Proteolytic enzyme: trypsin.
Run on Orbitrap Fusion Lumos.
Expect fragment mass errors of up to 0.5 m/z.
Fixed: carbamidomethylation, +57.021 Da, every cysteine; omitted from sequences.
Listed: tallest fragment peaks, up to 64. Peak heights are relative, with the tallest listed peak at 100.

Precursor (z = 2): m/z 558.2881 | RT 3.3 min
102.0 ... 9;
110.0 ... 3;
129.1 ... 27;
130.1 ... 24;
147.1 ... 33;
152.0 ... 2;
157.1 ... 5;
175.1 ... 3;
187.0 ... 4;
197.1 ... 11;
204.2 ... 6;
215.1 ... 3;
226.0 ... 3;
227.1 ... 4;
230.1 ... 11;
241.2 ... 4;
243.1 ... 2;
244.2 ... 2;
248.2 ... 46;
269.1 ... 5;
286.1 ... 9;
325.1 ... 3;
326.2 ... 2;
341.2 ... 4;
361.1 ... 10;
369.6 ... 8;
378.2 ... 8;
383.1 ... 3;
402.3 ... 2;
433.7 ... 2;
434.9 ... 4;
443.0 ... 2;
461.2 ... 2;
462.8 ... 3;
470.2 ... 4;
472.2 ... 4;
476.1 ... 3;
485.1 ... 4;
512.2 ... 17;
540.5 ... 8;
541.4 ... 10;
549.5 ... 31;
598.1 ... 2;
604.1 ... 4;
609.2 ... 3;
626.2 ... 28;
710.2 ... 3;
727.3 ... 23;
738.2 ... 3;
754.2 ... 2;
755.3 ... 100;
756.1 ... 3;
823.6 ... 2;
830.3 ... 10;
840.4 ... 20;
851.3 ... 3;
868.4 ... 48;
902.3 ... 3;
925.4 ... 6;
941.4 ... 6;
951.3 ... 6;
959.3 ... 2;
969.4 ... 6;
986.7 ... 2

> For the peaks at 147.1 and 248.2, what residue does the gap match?
A difference of 101.1 is observed; it matches threonine (T), residue mass 101.0.

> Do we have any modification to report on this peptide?
No modifications to list.

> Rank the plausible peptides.
1) REPENELTK | almost certain, 99%

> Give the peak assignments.
129.1 = a(1)+; 147.1 = y(1)+; 230.1 = y(2)-H2O+; 248.2 = y(2)+; 269.1 = b(2)-NH3+; 286.1 = b(2)+; 361.1 = y(3)+; 378.2 = b(6)++; 383.1 = b(3)+; 472.2 = y(4)-H2O+; 512.2 = b(4)+; 549.5 = precursor-H2O++; 609.2 = b(5)-NH3+; 626.2 = b(5)+; 727.3 = a(6)+; 738.2 = b(6)-NH3+; 755.3 = b(6)+; 756.1 = b(6)+ M+1; 830.3 = y(7)+; 840.4 = a(7)+; 851.3 = b(7)-NH3+; 868.4 = b(7)+; 969.4 = b(8)+

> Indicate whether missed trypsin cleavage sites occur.
Yes; the enzyme missed 1, after R1.